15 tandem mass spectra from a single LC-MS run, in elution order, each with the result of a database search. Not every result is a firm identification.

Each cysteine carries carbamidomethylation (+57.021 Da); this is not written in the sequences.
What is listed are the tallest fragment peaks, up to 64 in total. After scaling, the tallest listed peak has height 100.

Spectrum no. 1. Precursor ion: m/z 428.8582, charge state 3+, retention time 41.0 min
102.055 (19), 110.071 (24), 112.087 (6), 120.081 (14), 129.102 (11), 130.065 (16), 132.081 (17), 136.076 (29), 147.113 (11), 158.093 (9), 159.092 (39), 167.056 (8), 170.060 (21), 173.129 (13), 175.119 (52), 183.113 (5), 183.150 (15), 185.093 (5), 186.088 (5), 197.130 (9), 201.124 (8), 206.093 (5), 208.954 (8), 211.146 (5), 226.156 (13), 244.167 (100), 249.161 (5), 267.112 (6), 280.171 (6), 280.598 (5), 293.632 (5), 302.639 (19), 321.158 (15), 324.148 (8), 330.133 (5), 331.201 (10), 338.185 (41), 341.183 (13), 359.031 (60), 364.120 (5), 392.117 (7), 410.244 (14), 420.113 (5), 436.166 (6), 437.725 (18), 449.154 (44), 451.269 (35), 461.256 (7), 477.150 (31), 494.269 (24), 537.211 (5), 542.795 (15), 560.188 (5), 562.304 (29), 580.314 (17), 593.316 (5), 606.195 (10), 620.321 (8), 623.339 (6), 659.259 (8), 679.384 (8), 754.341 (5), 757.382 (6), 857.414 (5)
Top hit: WHEEVELYR, carrying an aluminium ion in place of three protons (+23.958 Da) at an undetermined site, 0.70 / WHEEVEIYR with an aluminium ion in place of three protons (+23.958 Da); the site is not settled, 0.20
The I/L forms fit the peaks equally well.
What each peak is (first sequence):
imm(E): 102.055
imm(H): 110.071
imm(R-NH3): 112.087
imm(Y): 136.076
y1-NH3: 158.093
imm(W): 159.092
y1: 175.119
y2-NH3: 321.158
b2: 324.148
y2: 338.185
int HE(+23.96)E: 420.113
a3: 449.154
y3: 451.269
b3: 477.150
y4-H2O: 562.304
y4: 580.314
b4: 606.195
y5: 679.384

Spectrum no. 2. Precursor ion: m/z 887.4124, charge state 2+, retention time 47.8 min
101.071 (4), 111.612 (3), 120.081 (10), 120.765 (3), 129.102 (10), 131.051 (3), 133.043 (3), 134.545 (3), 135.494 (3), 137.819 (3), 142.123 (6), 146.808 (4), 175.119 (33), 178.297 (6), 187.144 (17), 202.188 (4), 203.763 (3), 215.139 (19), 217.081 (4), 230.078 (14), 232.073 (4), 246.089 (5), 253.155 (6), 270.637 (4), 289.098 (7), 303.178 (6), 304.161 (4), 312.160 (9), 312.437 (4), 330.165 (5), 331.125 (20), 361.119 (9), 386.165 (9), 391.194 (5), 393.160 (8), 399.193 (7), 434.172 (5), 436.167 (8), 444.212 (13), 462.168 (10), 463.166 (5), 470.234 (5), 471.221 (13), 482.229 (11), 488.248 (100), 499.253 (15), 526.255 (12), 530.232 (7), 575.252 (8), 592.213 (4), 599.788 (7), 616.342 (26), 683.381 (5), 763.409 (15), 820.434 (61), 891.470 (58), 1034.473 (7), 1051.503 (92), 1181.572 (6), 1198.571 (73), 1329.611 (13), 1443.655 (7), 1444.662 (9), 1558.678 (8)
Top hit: ITDNMFCAGFKPSER via the M+1 peak, 0.99
What each peak is:
imm(F): 120.081
imm(C(cam)): 133.043
y1: 175.119
a2: 187.144
b2: 215.139
int TD: 217.081
int DN: 230.078
int NM: 246.089
int CAG: 289.098
y2: 304.161
b3-H2O: 312.160
b3: 330.165
int TDN: 331.125
int DNM: 361.119
y3: 391.194
int NMF: 393.160
int FCAG: 436.167
b4: 444.212
int TDNM: 462.168
y4-H2O: 470.234
y4-NH3: 471.221
y4: 488.248
y9++: 526.255
b5: 575.252
y10++: 599.788
y5: 616.342
y6: 763.409
y7: 820.434
y8: 891.470
y9-NH3: 1034.473
y9: 1051.503
y10: 1198.571
y11: 1329.611
y12: 1443.655
y12 isotope: 1444.662
y13: 1558.678

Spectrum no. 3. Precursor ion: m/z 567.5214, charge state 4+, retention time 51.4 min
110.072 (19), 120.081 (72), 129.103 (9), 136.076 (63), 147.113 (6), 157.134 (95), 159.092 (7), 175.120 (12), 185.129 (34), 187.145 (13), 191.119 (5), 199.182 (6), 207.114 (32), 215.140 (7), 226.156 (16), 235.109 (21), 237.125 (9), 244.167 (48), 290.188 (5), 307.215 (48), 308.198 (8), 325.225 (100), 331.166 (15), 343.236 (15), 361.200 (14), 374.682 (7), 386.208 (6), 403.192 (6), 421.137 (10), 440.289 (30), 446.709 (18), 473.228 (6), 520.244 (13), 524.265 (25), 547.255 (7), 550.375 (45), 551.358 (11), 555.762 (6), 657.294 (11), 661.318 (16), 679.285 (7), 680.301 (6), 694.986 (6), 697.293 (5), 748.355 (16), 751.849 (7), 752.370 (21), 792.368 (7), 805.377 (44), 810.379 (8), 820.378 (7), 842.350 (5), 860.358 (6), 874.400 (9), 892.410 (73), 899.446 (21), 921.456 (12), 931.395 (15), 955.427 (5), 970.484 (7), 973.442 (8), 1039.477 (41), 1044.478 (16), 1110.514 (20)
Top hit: ALLTDNHGATYAFSGSHYWR, 0.99
What each peak is:
imm(H): 110.072
imm(F): 120.081
imm(Y): 136.076
a2: 157.134
imm(W): 159.092
y1: 175.120
b2: 185.129
int LT-CO: 187.145
int YA-CO: 207.114
int LT: 215.140
int YA: 235.109
y4++: 331.166
y2: 361.200
y5++: 374.682
y6++: 403.192
y7++: 446.709
y8++: 520.244
y3: 524.265
y14+++: 547.255
y9++: 555.762
y17+++: 657.294
y4: 661.318
y18+++: 694.986
y5: 748.355
y13++: 751.849
y6: 805.377
y14++: 820.378
y7-H2O: 874.400
y7: 892.410
y8: 1039.477
y9: 1110.514

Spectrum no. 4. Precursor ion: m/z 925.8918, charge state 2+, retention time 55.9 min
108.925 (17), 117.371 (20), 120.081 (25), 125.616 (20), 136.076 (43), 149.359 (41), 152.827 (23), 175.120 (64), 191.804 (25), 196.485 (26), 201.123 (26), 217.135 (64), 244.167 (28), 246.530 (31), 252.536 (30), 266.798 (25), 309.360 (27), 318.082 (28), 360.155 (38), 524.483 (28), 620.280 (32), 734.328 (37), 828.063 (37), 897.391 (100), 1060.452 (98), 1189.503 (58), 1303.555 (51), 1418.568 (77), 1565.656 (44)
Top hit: STPFDNEYYNGLCDR, 0.90
What each peak is:
imm(F): 120.081
imm(Y): 136.076
y1: 175.120
int PFD: 360.155
y5: 620.280
y6: 734.328
y7: 897.391
y8: 1060.452
y9: 1189.503
y10: 1303.555
y11: 1418.568
y12: 1565.656

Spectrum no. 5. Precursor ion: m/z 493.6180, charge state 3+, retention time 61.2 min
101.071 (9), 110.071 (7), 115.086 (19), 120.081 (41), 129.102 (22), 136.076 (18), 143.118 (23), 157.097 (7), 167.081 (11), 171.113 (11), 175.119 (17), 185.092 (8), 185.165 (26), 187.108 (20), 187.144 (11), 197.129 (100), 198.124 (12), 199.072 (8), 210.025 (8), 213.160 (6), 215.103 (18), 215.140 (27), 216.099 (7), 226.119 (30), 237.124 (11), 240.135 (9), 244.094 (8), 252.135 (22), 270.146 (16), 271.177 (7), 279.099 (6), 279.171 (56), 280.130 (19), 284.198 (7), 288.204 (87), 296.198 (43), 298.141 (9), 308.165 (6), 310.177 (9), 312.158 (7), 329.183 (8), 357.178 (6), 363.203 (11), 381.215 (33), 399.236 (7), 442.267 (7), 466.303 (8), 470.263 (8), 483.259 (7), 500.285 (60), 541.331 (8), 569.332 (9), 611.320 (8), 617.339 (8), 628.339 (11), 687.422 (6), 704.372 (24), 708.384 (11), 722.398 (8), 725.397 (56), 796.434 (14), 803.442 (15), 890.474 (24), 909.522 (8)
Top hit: VLGEGLLAPQPDLR via the M+1 peak, 0.99
What each peak is:
imm(Q): 101.071
y1: 175.119
a2: 185.165
b2: 213.160
int GEG: 244.094
y2-NH3: 271.177
int GLL: 284.198
y2: 288.204
int LGEG: 357.178
y6++: 363.203
b4-H2O: 381.215
y4-NH3: 483.259
y4: 500.285
b6: 569.332
y5-NH3: 611.320
y5: 628.339
y6: 725.397
y7: 796.434
y8: 909.522

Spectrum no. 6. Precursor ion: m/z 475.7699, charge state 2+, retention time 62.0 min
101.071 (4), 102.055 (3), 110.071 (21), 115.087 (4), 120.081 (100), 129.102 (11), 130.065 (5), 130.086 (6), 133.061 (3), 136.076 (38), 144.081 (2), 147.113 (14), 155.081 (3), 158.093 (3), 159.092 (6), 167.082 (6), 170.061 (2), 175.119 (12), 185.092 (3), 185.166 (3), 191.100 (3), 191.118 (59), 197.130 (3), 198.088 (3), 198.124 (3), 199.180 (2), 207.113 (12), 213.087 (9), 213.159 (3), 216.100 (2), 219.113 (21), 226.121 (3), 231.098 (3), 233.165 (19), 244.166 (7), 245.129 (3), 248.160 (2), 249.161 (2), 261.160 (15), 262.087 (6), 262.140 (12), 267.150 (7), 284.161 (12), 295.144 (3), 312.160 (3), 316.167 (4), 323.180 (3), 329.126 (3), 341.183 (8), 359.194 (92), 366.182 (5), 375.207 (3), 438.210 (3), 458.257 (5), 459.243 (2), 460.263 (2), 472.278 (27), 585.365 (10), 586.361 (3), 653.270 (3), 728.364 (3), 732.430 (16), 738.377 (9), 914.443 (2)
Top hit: AFFILPDK, 0.99
What each peak is:
imm(F): 120.081
y1-H2O: 129.102
y1-NH3: 130.086
y1: 147.113
int PD-CO: 185.092
a2: 191.118
int PD: 213.087
b2: 219.113
int FI-CO: 233.165
int FI: 261.160
y2: 262.140
int FF-CO: 267.150
int FF: 295.144
y3-H2O: 341.183
y3: 359.194
b3: 366.182
y4: 472.278
y5: 585.365
y6: 732.430

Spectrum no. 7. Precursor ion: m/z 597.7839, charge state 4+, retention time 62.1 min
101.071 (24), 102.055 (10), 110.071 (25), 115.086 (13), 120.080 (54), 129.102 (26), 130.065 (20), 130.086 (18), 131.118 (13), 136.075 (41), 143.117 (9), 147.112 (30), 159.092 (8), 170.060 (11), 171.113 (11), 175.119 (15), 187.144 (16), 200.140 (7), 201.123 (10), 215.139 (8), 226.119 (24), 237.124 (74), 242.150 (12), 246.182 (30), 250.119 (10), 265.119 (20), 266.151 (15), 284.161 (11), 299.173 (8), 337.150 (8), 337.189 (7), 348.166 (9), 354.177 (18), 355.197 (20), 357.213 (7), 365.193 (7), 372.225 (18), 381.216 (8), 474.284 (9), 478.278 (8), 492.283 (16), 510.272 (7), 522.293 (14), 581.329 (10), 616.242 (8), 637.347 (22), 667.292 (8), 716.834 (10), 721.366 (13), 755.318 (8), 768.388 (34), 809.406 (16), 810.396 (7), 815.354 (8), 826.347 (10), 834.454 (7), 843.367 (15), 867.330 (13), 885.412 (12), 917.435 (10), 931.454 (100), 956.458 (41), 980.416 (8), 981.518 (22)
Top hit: not identified

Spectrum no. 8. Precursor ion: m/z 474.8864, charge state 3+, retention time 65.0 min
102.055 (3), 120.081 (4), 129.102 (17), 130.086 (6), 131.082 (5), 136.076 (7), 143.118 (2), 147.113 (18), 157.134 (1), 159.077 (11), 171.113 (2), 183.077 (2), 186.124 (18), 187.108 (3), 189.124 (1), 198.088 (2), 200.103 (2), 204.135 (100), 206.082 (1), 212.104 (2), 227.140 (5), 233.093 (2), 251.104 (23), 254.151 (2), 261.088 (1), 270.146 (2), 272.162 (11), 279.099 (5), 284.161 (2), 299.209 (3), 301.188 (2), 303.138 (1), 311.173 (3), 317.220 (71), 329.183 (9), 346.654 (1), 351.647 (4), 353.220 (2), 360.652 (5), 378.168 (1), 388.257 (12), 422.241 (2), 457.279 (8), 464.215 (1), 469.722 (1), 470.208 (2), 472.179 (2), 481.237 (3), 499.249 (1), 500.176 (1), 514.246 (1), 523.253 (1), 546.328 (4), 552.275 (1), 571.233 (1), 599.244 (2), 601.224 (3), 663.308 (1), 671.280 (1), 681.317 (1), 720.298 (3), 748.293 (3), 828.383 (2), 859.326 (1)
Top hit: unassigned

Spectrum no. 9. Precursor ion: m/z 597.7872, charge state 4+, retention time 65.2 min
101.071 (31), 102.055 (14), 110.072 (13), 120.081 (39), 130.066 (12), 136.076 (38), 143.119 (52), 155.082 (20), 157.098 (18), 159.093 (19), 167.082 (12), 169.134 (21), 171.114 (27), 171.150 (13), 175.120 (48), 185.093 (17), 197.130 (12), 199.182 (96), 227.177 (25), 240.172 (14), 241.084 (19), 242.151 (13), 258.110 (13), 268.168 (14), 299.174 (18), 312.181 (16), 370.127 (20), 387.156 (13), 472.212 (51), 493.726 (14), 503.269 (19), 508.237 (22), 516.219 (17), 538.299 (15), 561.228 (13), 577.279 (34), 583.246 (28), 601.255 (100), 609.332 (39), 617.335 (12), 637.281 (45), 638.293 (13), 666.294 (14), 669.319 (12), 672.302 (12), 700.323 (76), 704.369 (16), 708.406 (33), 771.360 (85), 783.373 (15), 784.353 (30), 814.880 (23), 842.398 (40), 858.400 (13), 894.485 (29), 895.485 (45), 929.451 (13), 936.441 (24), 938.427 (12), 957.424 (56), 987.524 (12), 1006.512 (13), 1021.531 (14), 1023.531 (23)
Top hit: LLQEEFPGIPSPVDAAVECHR with an aluminium ion in place of three protons (+23.958 Da); the site is not settled, 0.90
What each peak is:
imm(Q): 101.071
imm(E): 102.055
imm(H): 110.072
imm(F): 120.081
int GI-CO: 143.119
int PG: 155.082
int PS-CO: 157.098
int PS-H2O: 167.082
int PV-CO: 169.134
int GI: 171.114
y1: 175.120
int PS: 185.093
int PV: 197.130
a2: 199.182
b2: 227.177
int LQ: 242.151
int DAA: 258.110
int PGI: 268.168
y2: 312.181
y3: 472.212
b4: 508.237
y10++: 577.279
y4-H2O: 583.246
y4: 601.255
b5: 637.281
y12++: 669.319
y5: 700.323
y6: 771.360
b6: 784.353
y7: 842.398
b8: 938.427
y8: 957.424

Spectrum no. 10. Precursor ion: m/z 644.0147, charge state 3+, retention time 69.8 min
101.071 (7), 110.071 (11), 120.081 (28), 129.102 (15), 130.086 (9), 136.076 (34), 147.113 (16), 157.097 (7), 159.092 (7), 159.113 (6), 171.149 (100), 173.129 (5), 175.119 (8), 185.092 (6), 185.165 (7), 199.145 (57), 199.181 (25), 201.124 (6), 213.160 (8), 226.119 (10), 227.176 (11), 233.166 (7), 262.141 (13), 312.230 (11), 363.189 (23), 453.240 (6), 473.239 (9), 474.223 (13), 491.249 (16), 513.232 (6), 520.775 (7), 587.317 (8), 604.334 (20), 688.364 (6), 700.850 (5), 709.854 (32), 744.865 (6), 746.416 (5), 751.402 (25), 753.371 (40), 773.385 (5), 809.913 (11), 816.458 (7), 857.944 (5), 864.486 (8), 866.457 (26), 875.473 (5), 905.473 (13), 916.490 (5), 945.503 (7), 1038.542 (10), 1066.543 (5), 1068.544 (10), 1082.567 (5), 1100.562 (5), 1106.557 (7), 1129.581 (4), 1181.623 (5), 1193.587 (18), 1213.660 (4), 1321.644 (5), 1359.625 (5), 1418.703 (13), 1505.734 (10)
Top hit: no confident match

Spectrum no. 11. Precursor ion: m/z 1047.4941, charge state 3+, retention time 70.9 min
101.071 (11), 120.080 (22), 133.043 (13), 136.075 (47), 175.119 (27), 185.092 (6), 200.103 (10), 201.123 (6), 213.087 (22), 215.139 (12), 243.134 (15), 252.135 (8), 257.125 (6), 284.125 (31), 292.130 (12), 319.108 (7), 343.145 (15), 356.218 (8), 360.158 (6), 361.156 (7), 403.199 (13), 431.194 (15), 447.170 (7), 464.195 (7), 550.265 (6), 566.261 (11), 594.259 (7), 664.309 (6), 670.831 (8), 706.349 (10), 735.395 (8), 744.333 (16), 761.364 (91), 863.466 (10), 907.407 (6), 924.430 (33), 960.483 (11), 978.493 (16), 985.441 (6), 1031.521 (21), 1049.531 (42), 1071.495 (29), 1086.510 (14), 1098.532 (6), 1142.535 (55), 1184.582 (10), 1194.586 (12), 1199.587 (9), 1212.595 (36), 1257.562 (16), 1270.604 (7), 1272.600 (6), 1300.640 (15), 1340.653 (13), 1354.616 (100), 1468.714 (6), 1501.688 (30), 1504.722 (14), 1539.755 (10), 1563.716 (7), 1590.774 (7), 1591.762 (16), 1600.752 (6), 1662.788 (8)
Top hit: ELLLEHQDAYQAGAVFPDAFYPSLCER via the M+1 peak, 0.90
What each peak is:
imm(Q): 101.071
imm(F): 120.080
imm(C(cam)): 133.043
imm(Y): 136.075
y1: 175.119
int PS: 185.092
int QA: 200.103
int SL: 201.123
int PD: 213.087
a2: 215.139
b2: 243.134
int QAG: 257.125
int PDA: 284.125
int YQ: 292.130
int SLC-H2O: 343.145
b3: 356.218
int FPD: 360.158
int SLC: 361.156
int FPDA: 431.194
y3-NH3: 447.170
y3: 464.195
int PDAFY: 594.259
y5: 664.309
b11++: 670.831
b12++: 706.349
y6-NH3: 744.333
y6: 761.364
b7: 863.466
y7-NH3: 907.407
y7: 924.430
b8-H2O: 960.483
b8: 978.493
b9-H2O: 1031.521
b9: 1049.531
y8: 1071.495
y9: 1142.535
b10-H2O: 1194.586
b10: 1212.595
y10: 1257.562
b11: 1340.653
y11: 1354.616
b13: 1468.714
y12: 1501.688
b14: 1539.755
y13: 1600.752

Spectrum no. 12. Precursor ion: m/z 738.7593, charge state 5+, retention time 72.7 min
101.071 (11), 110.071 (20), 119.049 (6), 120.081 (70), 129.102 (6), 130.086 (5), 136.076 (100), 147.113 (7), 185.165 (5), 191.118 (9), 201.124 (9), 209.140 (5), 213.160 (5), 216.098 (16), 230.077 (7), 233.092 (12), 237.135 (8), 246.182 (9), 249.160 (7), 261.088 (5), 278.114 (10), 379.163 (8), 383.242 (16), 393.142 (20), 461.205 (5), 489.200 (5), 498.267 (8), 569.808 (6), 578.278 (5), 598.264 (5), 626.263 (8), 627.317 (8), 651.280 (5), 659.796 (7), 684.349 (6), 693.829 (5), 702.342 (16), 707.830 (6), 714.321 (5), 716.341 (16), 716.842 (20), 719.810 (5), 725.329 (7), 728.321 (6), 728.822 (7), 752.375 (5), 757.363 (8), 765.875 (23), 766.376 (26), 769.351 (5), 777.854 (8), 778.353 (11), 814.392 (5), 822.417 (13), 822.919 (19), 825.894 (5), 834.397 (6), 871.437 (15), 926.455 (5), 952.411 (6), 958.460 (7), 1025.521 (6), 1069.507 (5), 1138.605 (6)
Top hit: YNDLGEEHFRGLVLVAFSQYLQQSPFEDHVK plus an aluminium ion in place of three protons (+23.958 Da), site not determined, 0.40 / other, 0.60
What each peak is:
imm(Q): 101.071
imm(H): 110.071
imm(F): 120.081
y1-H2O: 129.102
y1-NH3: 130.086
imm(Y): 136.076
y1: 147.113
int LV-CO: 185.165
int HV-CO: 209.140
int LV: 213.160
int SQ: 216.098
int ND: 230.077
int HV: 237.135
y2: 246.182
b2-NH3: 261.088
b2: 278.114
int SQY: 379.163
y3: 383.242
b3: 393.142
int SPFE: 461.205
b4-NH3: 489.200
y4: 498.267
int PFEDH: 626.263
y5: 627.317
b12-NH3++: 719.810
int PFEDHV: 725.329
b12++: 728.321
b12++ isotope: 728.822
y6-NH3: 757.363
b13-NH3++: 769.351
b13++: 777.854
b13++ isotope: 778.353
b14-NH3++: 825.894
b14++: 834.397
y7: 871.437
y8: 958.460
y9-NH3: 1069.507

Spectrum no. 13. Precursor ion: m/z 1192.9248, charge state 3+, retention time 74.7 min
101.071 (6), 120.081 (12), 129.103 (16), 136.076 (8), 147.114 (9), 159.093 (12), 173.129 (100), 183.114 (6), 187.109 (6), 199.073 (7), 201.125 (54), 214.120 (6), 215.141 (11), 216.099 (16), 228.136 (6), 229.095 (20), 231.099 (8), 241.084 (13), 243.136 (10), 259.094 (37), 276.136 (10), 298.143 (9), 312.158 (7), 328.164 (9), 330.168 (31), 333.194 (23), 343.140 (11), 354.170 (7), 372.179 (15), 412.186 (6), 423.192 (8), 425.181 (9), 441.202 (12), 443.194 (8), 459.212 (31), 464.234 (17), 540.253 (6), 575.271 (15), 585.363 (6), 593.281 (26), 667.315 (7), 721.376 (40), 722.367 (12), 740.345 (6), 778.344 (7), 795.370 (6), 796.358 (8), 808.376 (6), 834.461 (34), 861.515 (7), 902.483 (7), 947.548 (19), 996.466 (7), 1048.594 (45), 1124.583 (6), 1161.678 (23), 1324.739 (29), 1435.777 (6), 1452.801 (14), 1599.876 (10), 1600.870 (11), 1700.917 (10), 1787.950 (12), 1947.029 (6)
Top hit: SIEELNNNVESVSQSSASTFQYITLLKEMWK via the M+1 peak, 0.90
What each peak is:
imm(Q): 101.071
imm(F): 120.081
y1-H2O: 129.103
imm(Y): 136.076
y1: 147.114
imm(W): 159.093
a2: 173.129
b2-H2O: 183.114
int SV: 187.109
b2: 201.125
int NV: 214.120
int IT: 215.141
int SQ: 216.099
int LN: 228.136
int NN: 229.095
int EE-CO: 231.099
int EE-H2O: 241.084
int IE: 243.136
int EE: 259.094
int FQ: 276.136
b3-H2O: 312.158
int NNV: 328.164
b3: 330.168
y2: 333.194
int NNN: 343.140
int IEE-H2O: 354.170
int IEE: 372.179
b4-H2O: 441.202
b4: 459.212
y3: 464.234
int TFQY: 540.253
y4-H2O: 575.271
y4: 593.281
y5: 721.376
y6: 834.461
y7: 947.548
b9-NH3: 996.466
y8: 1048.594
y19++: 1124.583
y9: 1161.678
y10: 1324.739
y11-NH3: 1435.777
y11: 1452.801
y12: 1599.876
y12 isotope: 1600.870
y13: 1700.917
y14: 1787.950

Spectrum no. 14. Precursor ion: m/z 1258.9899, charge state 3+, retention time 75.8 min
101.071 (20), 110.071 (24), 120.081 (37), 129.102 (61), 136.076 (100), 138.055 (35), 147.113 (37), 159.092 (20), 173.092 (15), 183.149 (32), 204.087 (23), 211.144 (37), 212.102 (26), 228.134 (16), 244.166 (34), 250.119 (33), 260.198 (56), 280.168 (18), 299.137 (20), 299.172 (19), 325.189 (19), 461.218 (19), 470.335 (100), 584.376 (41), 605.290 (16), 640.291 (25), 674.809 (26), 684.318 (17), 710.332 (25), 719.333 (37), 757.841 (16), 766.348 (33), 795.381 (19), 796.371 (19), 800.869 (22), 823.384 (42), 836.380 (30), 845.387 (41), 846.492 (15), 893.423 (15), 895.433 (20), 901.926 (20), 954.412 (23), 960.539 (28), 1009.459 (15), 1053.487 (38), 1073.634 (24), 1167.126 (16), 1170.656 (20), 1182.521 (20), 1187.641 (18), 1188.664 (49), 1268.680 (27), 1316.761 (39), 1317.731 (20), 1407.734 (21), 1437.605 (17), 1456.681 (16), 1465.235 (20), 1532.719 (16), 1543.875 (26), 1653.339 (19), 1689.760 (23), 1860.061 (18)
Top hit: SAPNSGTAHMVETTAYALLTTLN(+0.98)LKDINYVNPIIK, 0.55 / other, 0.45
What each peak is:
imm(H): 110.071
y1-H2O: 129.102
imm(Y): 136.076
y1: 147.113
int TA: 173.092
int PI-CO: 183.149
int PI: 211.144
int PN: 212.102
a3: 228.134
y2: 260.198
int PNS: 299.137
int NPI: 325.189
y4: 470.335
y5: 584.376
b15-H2O++: 719.333
a9: 795.381
b16-H2O++: 800.869
b9: 823.384
b17-H2O++: 836.380
b17++: 845.387
b18-NH3++: 893.423
b18++: 901.926
b10: 954.412
y8: 960.539
b11: 1053.487
y9: 1073.634
y10-H2O: 1170.656
b12: 1182.521
y10: 1188.664
y11: 1316.761
b28++: 1465.235
b31++: 1653.339
b17: 1689.760
y16: 1860.061

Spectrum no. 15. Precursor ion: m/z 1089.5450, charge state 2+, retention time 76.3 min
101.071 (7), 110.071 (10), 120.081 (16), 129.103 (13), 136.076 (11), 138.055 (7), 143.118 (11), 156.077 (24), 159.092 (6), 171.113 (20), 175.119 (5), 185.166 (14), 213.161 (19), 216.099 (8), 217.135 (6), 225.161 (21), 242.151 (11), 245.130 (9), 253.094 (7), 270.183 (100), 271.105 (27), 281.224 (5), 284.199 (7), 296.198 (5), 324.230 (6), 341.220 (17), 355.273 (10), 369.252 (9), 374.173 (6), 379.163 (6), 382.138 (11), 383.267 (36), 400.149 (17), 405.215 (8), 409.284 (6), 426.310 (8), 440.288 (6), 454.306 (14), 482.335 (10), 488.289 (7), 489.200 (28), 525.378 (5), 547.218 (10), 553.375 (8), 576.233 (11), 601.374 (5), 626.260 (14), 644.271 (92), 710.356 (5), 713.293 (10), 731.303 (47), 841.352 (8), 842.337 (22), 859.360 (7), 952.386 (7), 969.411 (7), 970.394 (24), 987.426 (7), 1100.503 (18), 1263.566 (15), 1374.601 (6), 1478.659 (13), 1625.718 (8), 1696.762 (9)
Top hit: GLVLVAFSQYLQQSPFEDH, 0.99
What each peak is:
imm(Q): 101.071
imm(H): 110.071
imm(F): 120.081
imm(Y): 136.076
a2: 143.118
y1: 156.077
b2: 171.113
int LV-CO: 185.166
int LV: 213.161
int SQ: 216.099
int PF-CO: 217.135
int LQ: 242.151
int PF: 245.130
y2-H2O: 253.094
b3: 270.183
y2: 271.105
int LVA: 284.199
a4: 355.273
int PFE: 374.173
int SQY: 379.163
y3-H2O: 382.138
b4: 383.267
y3: 400.149
int QYL: 405.215
b5: 482.335
int PFED: 489.200
a6: 525.378
y4: 547.218
b6: 553.375
y5-H2O: 626.260
y5: 644.271
y6-H2O: 713.293
y6: 731.303
y7-H2O: 841.352
y7-NH3: 842.337
y7: 859.360
y8-H2O: 969.411
y8-NH3: 970.394
y8: 987.426
y9: 1100.503
y10: 1263.566
y11-NH3: 1374.601
y12: 1478.659
y13: 1625.718
y14: 1696.762

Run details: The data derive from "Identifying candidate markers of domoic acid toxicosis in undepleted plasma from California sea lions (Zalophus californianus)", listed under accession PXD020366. Sample source (organism): Zalophus californianus. Plasma diluted, reduced (DTT), alkylated (chloroacetamide), LysC/trypsin digested, C18 spin-column cleanup; nanoLC C18 65 min gradient on Orbitrap Fusion Lumos, positive mode, data-dependent HCD, high-resolution MS1 and MS2, label-free MS1 quantification. Conditions of this sample: material: plasma, undepleted. Enzyme used for proteolysis: trypsin. Data were collected on Orbitrap Fusion Lumos.